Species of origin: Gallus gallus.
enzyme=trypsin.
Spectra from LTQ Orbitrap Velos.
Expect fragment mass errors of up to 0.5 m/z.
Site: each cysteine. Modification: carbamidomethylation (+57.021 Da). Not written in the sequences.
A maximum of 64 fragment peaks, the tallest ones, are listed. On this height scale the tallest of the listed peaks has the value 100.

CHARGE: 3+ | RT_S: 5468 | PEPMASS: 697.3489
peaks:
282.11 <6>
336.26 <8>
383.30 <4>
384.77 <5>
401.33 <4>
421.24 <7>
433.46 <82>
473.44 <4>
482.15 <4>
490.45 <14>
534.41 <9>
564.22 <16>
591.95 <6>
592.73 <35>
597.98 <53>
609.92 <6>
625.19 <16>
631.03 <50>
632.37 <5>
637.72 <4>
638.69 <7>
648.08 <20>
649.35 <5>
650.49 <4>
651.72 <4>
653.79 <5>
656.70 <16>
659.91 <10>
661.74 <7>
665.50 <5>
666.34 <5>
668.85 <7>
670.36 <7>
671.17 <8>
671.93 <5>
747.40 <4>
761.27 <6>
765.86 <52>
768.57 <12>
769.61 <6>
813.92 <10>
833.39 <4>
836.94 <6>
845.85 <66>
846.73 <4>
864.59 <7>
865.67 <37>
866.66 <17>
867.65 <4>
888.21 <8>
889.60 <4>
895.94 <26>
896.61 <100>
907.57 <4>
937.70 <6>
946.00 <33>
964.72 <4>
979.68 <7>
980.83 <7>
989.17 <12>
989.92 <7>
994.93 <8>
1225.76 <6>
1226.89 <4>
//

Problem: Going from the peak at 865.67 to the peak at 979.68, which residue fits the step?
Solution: The gap amounts to 114.01; the matching residue is asparagine (N) at residue mass 114.04.

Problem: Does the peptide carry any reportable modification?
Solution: Yes, the peptide bears oxidation on M6.

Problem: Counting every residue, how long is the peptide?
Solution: The peptide has 18 residues.

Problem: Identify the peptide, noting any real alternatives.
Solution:
1. LSVTCM[Oxidation]AQGFNPPHLFVR (0.99)

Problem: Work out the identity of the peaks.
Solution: [(433.46, "y7++"), (845.85, "y14++"), (597.98, "y15+++"), (765.86, "y13++"), (631.03, "y16+++"), (865.67, "y7"), (592.73, "y10++"), (895.94, "y15++"), (648.08, "y11-NH3++"), (866.66, "y7 iso1"), (656.70, "y11++"), (564.22, "y9++ or y14+++"), (490.45, "y8++"), (768.57, "y6"), (989.17, "y17++"), (659.91, "y17+++"), (534.41, "y4"), (336.26, "y5++"), (421.24, "y3"), (979.68, "y8"), (1225.76, "b11"), (769.61, "y6 iso1"), (907.57, "b8"), (383.30, "b4-H2O"), (401.33, "b4"), (1226.89, "b11 iso1")]

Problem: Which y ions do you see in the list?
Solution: y3, y4, y5, y6, y7, y8, y10, y11, y13, y14, y15, y16 and y17.

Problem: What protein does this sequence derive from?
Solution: Ig mu chain C region (P01875), residues 340 to 357 (shared; other genes: 1).

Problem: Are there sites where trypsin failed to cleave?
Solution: No missed sites.

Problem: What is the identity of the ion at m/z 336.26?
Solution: The m/z 336.26 peak is y5++, meaning the last 5 residues (HLFVR), charge 2+.